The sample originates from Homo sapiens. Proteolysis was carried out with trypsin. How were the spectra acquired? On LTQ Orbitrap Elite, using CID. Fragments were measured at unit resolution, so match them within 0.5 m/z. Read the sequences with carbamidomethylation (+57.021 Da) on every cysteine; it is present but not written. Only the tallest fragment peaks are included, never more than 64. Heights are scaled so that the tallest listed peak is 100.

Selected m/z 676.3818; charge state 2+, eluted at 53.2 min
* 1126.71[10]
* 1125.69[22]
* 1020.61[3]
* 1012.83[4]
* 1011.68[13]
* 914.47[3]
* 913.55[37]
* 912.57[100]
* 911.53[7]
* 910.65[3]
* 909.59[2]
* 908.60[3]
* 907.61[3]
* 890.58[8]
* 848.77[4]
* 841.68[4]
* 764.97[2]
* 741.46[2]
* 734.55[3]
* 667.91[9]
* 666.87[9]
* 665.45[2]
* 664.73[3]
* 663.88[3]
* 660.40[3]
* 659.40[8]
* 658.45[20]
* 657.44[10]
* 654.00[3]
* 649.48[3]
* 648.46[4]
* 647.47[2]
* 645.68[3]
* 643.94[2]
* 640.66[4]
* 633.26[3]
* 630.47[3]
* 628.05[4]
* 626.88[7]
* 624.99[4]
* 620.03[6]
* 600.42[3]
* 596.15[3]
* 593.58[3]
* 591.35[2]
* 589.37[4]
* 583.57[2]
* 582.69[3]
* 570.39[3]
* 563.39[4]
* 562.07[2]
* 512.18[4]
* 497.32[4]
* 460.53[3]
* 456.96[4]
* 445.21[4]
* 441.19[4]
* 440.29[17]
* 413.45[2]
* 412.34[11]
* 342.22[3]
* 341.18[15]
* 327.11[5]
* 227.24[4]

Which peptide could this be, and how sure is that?
ILNVPQELYEK[Label:13C(6)]
Match probability: 99%
Lower-ranked matches: none

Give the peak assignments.
445.21 = y3 | 912.57 = y7 | 1011.68 = y8 | 1125.69 = y9 | 227.24 = b2 | 341.18 = b3 | 440.29 = b4 | 665.45 = b6 | 907.61 = b8 | 647.47 = b6-H2O | 648.46 = b6-NH3 | 890.58 = b8-NH3 | 412.34 = a4 | 441.19 = b4 M+1 | 913.55 = y7 M+1 | 1012.83 = y8 M+1 | 1126.71 = y9 M+1

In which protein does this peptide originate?
Acetyl-CoA carboxylase 1 (ACACA, Q13085), residues 278 to 288.

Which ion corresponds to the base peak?
What appears at m/z 912.57 is y7, namely the last 7 residues (PQELYEK), charge 1+.